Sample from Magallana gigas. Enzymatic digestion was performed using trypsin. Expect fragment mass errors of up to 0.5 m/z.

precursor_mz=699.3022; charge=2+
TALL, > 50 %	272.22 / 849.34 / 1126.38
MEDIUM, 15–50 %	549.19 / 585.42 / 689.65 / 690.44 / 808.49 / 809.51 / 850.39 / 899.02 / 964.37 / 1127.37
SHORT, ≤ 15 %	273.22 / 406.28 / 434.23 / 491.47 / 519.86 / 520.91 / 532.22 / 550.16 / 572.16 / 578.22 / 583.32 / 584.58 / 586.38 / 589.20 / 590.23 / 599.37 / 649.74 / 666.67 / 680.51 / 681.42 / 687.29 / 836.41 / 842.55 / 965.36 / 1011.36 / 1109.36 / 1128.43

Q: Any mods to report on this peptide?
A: No reportable modification.

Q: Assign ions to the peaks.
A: y2 (272.22) | a4 (406.28) | b4 (434.23) | b5-NH3 (532.22) | b5 (549.19) | b5 M+1 (550.16) | y5-NH3 (572.16) | y5 (589.20) | y11^2+ (649.74) | parent-H2O^2+ (690.44) | y7 (849.34) | y7 M+1 (850.39) | y8 (964.37) | y8 M+1 (965.36) | b9 (1011.36) | b10 (1126.38)

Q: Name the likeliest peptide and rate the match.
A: VGNYDPYSDDPR
Probability: 99%